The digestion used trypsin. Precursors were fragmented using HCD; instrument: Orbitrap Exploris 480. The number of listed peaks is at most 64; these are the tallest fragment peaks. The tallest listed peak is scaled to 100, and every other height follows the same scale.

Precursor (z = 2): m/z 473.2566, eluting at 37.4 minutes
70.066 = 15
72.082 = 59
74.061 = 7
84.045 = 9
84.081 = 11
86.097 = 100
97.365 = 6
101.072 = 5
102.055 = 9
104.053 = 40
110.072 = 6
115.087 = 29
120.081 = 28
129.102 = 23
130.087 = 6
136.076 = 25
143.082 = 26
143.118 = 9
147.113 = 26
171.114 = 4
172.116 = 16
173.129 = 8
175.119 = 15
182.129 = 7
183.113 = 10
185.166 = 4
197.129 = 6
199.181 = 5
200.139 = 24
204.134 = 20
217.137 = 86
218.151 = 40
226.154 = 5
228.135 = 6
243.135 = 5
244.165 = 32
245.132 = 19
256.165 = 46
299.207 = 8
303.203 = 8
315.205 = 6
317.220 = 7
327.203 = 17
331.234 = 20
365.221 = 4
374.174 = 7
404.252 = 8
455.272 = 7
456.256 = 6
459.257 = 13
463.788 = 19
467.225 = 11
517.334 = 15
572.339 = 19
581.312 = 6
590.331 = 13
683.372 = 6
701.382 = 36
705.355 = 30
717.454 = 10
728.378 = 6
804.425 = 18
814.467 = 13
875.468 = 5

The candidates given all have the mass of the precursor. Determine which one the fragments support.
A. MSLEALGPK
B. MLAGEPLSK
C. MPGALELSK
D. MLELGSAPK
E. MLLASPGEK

Select D (MLELGSAPK).

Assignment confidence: very strong
Annotation:
ion	m/z
imm(L/I)	86.097
a2	217.137
imm(M)	104.053
y7	701.382
y2	244.165
y1	147.113
y1-H2O	129.102
y6	572.339
b2	245.132
imm(P)	70.066
y5	459.257
y8	814.467
imm(K-NH3)	84.081
imm(E)	102.055
imm(E-H2O)	84.045
b3	374.174
y7-H2O	683.372
y1-NH3	130.087
y3	315.205
y2-H2O	226.154